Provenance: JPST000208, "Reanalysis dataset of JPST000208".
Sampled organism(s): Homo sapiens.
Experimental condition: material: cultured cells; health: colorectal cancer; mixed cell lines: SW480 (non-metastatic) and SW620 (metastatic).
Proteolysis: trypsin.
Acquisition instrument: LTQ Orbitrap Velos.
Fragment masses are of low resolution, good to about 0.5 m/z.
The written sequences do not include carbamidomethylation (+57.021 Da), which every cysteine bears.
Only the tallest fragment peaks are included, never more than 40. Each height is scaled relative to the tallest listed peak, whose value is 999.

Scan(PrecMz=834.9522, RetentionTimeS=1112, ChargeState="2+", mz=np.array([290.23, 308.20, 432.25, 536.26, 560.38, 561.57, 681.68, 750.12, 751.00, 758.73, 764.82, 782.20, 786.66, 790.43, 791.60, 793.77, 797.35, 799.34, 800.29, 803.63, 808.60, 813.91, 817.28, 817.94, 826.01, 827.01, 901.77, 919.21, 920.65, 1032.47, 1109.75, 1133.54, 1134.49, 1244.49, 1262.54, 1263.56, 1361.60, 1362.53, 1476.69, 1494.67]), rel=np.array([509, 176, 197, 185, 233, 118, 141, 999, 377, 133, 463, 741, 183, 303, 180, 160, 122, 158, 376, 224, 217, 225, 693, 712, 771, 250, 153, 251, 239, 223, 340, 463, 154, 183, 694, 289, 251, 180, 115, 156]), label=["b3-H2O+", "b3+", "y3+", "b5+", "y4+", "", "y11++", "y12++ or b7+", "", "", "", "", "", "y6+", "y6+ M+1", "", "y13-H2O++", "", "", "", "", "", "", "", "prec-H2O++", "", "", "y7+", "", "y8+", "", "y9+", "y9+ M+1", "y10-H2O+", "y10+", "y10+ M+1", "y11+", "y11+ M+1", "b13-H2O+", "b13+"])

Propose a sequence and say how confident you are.
GIHVETLETEKKER
Match probability: 99%

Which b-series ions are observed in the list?
b3, b5 and b13.

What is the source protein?
Poly(A)-specific ribonuclease PARN (PARN, O95453), residues 224 to 237.

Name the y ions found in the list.
y3, y4, y6, y7, y8, y9, y10 and y11.